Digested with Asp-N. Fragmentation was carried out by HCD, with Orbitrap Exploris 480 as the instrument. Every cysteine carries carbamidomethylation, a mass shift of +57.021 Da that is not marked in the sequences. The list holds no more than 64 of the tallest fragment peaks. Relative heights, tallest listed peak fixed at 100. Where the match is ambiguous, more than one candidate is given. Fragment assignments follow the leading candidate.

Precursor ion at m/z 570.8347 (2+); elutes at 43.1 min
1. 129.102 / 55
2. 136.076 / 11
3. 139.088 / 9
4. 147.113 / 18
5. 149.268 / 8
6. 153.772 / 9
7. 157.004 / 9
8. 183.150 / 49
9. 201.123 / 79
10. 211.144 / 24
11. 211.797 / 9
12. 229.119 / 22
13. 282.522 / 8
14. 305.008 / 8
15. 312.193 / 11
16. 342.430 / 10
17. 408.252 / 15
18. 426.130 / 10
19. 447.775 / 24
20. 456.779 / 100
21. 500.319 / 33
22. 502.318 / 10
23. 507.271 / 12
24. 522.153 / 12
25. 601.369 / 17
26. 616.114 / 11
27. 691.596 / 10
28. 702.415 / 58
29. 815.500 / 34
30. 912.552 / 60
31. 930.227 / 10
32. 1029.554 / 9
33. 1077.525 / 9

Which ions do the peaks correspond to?
147.113 (y1), 500.319 (y4), 601.369 (y5), 702.415 (y6), 815.500 (y7), 408.252 (y7++), 912.552 (y8), 456.779 (y8++), 229.119 (b2), 129.102 (y1-H2O), 447.775 (y8-H2O++), 201.123 (a2), 183.150 (int. LP-CO), 211.144 (int. LP), 312.193 (int. PLT)

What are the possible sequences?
{"DLPLTTPKQK": "near certain"}

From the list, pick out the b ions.
b2.

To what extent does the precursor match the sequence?
By calculation the m/z is 570.8348, which means an error of -0.2 ppm.

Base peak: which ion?
The signal at m/z 456.779 corresponds to y8++, namely the last 8 residues (PLTTPKQK), charge 2+.

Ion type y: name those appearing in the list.
y1, y4, y5, y6, y7 and y8.